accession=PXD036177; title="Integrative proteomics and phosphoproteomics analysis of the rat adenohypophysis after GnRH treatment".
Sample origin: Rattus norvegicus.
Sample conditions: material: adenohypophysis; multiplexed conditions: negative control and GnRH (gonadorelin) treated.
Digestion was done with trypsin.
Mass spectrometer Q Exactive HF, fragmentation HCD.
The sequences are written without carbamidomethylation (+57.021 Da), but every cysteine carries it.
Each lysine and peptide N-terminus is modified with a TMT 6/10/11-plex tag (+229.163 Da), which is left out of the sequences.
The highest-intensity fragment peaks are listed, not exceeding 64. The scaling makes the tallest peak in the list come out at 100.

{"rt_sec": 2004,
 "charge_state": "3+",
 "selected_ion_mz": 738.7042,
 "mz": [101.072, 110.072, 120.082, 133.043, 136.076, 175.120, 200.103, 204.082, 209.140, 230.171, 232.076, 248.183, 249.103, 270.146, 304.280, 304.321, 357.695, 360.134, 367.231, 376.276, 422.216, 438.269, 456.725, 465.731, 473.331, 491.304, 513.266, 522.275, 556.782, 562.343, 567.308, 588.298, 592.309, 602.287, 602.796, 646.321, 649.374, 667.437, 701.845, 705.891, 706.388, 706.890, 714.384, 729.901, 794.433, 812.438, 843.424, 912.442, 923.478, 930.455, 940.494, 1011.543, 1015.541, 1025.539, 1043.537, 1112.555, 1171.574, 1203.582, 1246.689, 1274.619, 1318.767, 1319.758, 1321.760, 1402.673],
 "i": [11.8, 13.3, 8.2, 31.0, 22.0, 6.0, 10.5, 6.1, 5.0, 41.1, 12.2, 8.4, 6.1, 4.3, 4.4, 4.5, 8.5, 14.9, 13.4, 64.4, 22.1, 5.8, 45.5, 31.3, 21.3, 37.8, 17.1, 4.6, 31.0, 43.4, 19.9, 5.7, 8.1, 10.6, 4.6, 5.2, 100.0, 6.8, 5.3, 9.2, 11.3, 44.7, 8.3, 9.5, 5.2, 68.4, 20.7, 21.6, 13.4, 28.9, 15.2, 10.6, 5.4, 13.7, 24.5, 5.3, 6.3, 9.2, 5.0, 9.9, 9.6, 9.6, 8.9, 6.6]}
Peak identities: y1 = 376.28, y2 = 491.30, y3 = 562.34, y4 = 649.37, y5 = 812.44, y6 = 940.49, y7 = 1011.54, y8 = 1171.57, b1 = 367.23, b2 = 438.27, b3 = 567.31, b4 = 714.38, b4(2+) = 357.70, b5 = 843.42, b5(2+) = 422.22, b6 = 930.46, b6(2+) = 465.73, b7 = 1043.54, b7(2+) = 522.28, b8 = 1203.58, b8(2+) = 602.29, b9 = 1274.62, b10 = 1402.67, b10(2+) = 701.85, y5-H2O = 794.43, y6-NH3 = 923.48, b6-H2O = 912.44, b6-H2O(2+) = 456.73, b7-H2O = 1025.54, b7-H2O(2+) = 513.27, a7 = 1015.54, internal-AQ = 200.10, internal-CA-CO = 204.08, internal-CA = 232.08, internal-CAQ = 360.13, immonium Q = 101.07, immonium H = 110.07, immonium F = 120.08, immonium C(cam) = 133.04, immonium Y = 136.08, cleaved tag = 230.17
Best hit: HAEFESLCAQYSADK (0.99)
Mods: only the fixed ones
Elemental formula: C91[13C]8H150N22[15N]2O31S
Calculated monoisotopic mass: 2213.0829 Da
Mass error: +3.6 ppm
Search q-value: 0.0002
From protein: Lipopolysaccharide-responsive and beige-like anchor protein (Lrba, A0A0G2JYR4)
Measured neutral mass: 2213.091 Da
Residues whose order the peaks leave open: none